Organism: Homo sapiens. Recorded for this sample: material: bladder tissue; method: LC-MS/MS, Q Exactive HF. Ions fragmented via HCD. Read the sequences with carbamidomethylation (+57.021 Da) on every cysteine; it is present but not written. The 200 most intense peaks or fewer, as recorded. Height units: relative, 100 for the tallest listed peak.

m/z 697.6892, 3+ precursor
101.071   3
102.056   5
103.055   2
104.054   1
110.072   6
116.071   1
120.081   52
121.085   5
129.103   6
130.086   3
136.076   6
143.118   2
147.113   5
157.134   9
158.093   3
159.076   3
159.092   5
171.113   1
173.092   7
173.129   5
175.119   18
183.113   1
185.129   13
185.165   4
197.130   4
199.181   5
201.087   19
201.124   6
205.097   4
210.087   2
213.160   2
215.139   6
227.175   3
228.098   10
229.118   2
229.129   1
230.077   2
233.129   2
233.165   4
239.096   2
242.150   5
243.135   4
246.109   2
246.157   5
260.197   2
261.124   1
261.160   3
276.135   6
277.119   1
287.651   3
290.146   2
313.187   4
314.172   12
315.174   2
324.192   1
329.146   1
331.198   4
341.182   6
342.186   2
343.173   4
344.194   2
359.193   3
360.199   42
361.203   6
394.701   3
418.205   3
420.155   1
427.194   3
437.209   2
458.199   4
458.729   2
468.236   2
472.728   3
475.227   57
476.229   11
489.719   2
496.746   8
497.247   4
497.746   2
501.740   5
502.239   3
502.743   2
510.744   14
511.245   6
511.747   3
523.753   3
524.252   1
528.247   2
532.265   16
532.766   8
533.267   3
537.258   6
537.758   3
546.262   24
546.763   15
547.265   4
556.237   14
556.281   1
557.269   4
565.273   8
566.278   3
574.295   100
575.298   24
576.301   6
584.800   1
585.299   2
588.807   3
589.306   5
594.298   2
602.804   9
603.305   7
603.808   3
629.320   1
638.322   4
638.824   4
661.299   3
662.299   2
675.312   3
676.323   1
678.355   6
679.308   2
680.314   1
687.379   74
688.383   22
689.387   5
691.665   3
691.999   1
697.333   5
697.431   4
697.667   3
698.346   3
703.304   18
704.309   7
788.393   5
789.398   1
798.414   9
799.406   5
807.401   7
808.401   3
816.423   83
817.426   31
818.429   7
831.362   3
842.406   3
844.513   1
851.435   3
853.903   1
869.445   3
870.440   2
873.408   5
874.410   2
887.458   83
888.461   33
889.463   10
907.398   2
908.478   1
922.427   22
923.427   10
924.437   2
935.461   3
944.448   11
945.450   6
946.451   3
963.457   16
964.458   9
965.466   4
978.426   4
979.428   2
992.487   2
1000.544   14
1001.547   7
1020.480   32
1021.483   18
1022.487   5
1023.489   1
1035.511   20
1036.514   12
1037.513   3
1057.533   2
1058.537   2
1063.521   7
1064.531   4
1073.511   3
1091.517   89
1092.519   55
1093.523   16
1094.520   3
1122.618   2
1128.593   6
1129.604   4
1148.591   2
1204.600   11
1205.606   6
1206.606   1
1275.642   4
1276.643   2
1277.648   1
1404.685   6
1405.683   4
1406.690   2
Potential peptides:
1. STTHEFLFGALAELVDNAR, high
Mods: none | Monoisotopic mass: 2090.0433 Da | Mass error: +1.2 ppm | Intensity explained: 78% | Bonds covered: 14 of 18
Fragment ions: 175.119 y1, 246.157 y2, 360.199 y3, 475.227 y4, 574.295 y5, 287.651 y5++, 687.379 y6, 344.194 y6++, 816.423 y7, 887.458 y8, 1000.544 y9, 1128.593 y11, 427.194 b4, 556.237 b5, 703.304 b6, 963.457 b8, 1020.480 b9, 510.744 b9++, 1091.517 b10, 546.262 b10++, 1204.600 b11, 602.804 b11++, 1275.642 b12, 638.322 b12++, 1404.685 b13, 158.093 y1-NH3, 229.129 y2-NH3, 343.173 y3-NH3, 458.199 y4-NH3, 556.281 y5-H2O, 557.269 y5-NH3, 798.414 y7-H2O, 869.445 y8-H2O, 205.097 b4-H2O++, 501.740 b9-H2O++, 1073.511 b10-H2O, 537.258 b10-H2O++, 629.320 b12-H2O++, 675.312 a6, 935.461 a8, 992.487 a9, 1063.521 a10, 157.134 internal AL-CO, 173.092 internal AE-CO, 185.129 internal AL, 185.165 internal LV-CO, 201.087 internal AE, 213.160 internal LV, 215.139 internal EL-CO, 230.077 internal DN, 233.165 internal FL-CO, 242.150 internal GAL, 243.135 internal EL, 261.160 internal FL, 276.135 internal FGA, 277.119 internal EF, 313.187 internal GALA, 314.172 internal LAE, 329.146 internal VDN, 102.056 imm E, 110.072 imm H, 120.081 imm F, 121.085 imm F isotope, 315.174 internal LAE isotope, 361.203 y3 isotope, 476.229 y4 isotope, 502.239 b9-H2O++ isotope, 502.743 b9-H2O++ 2nd isotope, 511.245 b9++ isotope, 511.747 b9++ 2nd isotope, 537.758 b10-H2O++ isotope, 546.763 b10++ isotope, 547.265 b10++ 2nd isotope, 575.298 y5 isotope, 576.301 y5 2nd isotope, 603.305 b11++ isotope, 603.808 b11++ 2nd isotope, 638.824 b12++ isotope, 688.383 y6 isotope, 689.387 y6 2nd isotope, 704.309 b6 isotope, 817.426 y7 isotope, 818.429 y7 2nd isotope, 888.461 y8 isotope, 889.463 y8 2nd isotope, 964.458 b8 isotope, 965.466 b8 2nd isotope, 1001.547 y9 isotope, 1021.483 b9 isotope, 1022.487 b9 2nd isotope, 1023.489 b9 3rd isotope, 1064.531 a10 isotope, 1092.519 b10 isotope, 1093.523 b10 2nd isotope, 1094.520 b10 3rd isotope, 1129.604 y11 isotope, 1205.606 b11 isotope, 1206.606 b11 2nd isotope, 1276.643 b12 isotope, 1277.648 b12 2nd isotope, 1405.683 b13 isotope, 1406.690 b13 2nd isotope